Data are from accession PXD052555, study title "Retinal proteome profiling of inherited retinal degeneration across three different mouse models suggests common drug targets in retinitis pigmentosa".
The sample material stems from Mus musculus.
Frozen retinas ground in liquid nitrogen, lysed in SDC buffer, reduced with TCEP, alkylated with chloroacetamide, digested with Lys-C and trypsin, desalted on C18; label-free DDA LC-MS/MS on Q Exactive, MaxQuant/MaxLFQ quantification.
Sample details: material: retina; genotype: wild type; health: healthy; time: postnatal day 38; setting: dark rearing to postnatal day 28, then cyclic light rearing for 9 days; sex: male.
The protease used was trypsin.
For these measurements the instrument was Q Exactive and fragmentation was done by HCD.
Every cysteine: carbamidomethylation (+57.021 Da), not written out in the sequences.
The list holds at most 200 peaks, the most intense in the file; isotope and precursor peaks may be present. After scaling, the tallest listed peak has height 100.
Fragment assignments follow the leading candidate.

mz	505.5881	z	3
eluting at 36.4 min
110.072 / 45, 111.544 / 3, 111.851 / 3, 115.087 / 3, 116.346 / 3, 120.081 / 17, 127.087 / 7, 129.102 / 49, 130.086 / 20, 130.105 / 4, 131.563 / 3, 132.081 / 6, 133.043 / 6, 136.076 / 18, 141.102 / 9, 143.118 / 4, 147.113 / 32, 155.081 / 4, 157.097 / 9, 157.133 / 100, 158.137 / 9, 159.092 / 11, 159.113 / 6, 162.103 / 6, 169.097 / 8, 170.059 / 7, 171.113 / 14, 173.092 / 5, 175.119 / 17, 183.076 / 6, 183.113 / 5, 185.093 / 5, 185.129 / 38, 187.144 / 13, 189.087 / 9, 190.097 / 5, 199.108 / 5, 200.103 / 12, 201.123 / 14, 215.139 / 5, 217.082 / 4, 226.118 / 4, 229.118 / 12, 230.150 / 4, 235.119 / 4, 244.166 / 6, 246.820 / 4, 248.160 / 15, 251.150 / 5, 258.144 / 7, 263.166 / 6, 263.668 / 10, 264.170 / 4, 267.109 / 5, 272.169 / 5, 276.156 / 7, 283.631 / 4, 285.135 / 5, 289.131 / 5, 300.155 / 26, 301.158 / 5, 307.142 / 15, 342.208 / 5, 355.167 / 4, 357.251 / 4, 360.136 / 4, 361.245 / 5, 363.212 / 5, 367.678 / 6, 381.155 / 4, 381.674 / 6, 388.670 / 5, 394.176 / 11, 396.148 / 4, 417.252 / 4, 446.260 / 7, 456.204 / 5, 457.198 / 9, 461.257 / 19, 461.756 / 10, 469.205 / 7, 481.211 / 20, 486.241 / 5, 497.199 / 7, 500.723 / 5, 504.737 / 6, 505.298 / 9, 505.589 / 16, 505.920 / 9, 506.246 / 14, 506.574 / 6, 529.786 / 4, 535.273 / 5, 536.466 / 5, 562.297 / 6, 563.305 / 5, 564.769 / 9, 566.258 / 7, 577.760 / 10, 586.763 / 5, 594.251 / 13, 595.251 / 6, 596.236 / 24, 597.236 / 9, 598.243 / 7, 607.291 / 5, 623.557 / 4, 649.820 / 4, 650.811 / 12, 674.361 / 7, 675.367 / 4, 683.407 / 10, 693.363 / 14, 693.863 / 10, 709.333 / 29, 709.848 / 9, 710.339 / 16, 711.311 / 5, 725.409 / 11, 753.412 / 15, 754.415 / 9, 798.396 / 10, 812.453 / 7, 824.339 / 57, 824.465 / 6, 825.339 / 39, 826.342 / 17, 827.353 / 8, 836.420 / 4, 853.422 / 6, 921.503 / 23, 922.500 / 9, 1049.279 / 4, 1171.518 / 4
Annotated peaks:
- 147.113: y1 +K
- 248.160: y2 +T
- 361.245: y3 +I
- 753.412: y6 +YTQ
- 921.503: y8 +PA
- 461.257: y8^2
- 529.786: y9^2 +H
- 199.108: b2 +PT
- 457.198: b4 +EE
- 594.251: b5 +H
- 381.674: b7^2 +PA
- 577.760: b10^2 +YTQ
- 129.102: y1-H2O
- 130.086: y1-NH3
- 230.150: y2-H2O
- 649.820: y11-H2O^2
- 171.113: a2
- 300.155: a3
- 566.258: a5
- 505.589: parent^3
- 497.199: internal-TEEH
- 110.072: imm(H)
- 136.076: imm(Y)
- 130.105: y1-H2O 13C
- 301.158: a3 13C
- 461.756: y8^2 13C
- 505.920: parent^3 13C
- 595.251: b5 13C
- 754.415: y6 13C
- 922.500: y8 13C
Likeliest peptide: PTEEHPAYTQITK (0.99)
Mods: none; Matched intensity: 30%; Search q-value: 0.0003; Protein: Secretory carrier-associated membrane protein 1 (Scamp1, Q8K021); Organism: Mus musculus; Residues whose order the peaks leave open: P1-T2, P6-A7, Y8-Q10